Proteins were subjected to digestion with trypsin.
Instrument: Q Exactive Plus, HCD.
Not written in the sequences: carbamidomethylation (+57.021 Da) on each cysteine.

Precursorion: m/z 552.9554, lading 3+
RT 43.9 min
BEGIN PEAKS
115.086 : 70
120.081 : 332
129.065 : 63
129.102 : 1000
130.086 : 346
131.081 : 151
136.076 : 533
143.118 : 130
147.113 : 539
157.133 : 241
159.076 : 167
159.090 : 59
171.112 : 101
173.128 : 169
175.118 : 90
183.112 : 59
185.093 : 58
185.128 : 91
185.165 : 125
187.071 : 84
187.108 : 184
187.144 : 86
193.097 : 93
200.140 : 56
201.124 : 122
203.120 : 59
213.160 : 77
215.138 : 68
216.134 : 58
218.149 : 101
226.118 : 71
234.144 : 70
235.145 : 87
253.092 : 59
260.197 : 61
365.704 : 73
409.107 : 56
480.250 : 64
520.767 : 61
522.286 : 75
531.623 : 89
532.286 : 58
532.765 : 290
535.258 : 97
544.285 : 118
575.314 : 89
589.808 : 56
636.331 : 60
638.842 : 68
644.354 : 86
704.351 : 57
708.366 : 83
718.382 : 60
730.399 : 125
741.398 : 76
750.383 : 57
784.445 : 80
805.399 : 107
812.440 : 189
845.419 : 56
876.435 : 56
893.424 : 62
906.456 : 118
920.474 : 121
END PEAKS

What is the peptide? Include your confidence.
SANIRQAAHDIVM[Oxidation]SK
How sure: firm

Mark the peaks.
129.102 = y1-H2O, 130.086 = y1-NH3, 131.081 = a2, 147.113 = y1, 159.076 = b2, 216.134 = y2-H2O, 234.144 = y2, 480.250 = y4, 531.623 = precursor-CH4SO³⁺, 532.765 = b10²⁺, 636.331 = y11²⁺, 638.842 = b12²⁺, 708.366 = y6, 741.398 = b7, 784.445 = a8, 812.440 = b8, 845.419 = y7

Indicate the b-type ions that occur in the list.
b2, b7, b8, b10 and b12.